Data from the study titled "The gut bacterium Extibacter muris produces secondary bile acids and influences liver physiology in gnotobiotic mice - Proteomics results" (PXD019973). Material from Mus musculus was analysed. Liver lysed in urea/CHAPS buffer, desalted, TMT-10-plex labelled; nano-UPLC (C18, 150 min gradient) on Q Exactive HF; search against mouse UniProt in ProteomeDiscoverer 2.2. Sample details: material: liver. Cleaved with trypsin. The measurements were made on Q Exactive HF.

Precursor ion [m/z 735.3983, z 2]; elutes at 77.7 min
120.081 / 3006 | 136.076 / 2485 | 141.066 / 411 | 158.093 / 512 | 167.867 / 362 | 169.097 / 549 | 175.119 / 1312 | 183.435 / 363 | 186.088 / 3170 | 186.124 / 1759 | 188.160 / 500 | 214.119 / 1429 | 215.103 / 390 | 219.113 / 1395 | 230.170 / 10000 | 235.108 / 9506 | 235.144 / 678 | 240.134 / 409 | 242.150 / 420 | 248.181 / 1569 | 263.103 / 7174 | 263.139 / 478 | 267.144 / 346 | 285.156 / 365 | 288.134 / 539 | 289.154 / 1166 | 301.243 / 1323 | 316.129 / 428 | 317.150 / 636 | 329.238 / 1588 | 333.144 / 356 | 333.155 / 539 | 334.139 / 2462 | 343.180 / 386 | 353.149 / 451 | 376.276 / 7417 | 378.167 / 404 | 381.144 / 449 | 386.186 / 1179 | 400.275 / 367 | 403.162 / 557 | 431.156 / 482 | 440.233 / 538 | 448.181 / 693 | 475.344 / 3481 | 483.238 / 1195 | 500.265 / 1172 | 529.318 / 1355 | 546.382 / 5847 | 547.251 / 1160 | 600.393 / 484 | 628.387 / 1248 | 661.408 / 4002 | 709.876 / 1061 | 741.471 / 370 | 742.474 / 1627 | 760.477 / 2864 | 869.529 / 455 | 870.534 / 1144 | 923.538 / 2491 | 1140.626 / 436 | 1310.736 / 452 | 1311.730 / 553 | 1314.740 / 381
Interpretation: DFANVYVDAVK[TMT6plex]
Match probability: 99%
PTMs: a TMT 6/10/11-plex tag on K11
Chemical formula: C65[13C]4H105N14[15N]O20
Monoisotopic mass: 1468.7765 Da
Precursor mass error: +3.8 ppm
Intensity explained: 73%
Bonds covered: 9 of 10
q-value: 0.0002
Taxon: Mus musculus
Measured neutral mass: 1468.782 Da
Annotation: 230.170 (intact tag); 235.108 (a2); 376.276 (y1); 263.103 (b2); 546.382 (y3); 661.408 (y4); 475.344 (y2); 186.088 (internal AN); 120.081 (immonium F); 760.477 (y5); 923.538 (y6); 136.076 (immonium Y); 334.139 (b3); 186.124 (internal NV-CO); 214.119 (internal NV); 219.113 (internal FA); 547.251 (b5); 448.181 (b4); 235.144 (internal VY-CO); 333.155 (internal FAN); 158.093 (internal AN-CO); 431.156 (b4-NH3); 263.139 (internal VY); 316.129 (b3-H2O); 378.167 (internal YVD); 215.103 (internal VD); 285.156 (internal ANV)